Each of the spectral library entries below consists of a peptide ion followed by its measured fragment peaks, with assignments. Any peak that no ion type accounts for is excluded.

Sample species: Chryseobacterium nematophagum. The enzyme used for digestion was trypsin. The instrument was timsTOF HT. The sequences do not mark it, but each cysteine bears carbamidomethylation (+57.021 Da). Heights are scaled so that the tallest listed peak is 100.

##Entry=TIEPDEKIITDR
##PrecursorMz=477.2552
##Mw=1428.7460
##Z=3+
Mass	int	annotation
1197.6217	100	y10-H2O
599.3138	55	y10-H2O++
543.7956	53	y9++
504.2819	39	y4
617.3609	39	y5
1215.6244	18	y10
583.3085	13	internal PDEKI
874.5022	11	y7
599.8013	10	y10-NH3++
989.5108	9	y8
391.1968	8	y3
745.4597	8	y6
362.8667	7	y9+++
290.1450	5	y2
538.2557	5	b5-H2O
534.7957	4	y9-H2O++
Probability correct: 0.99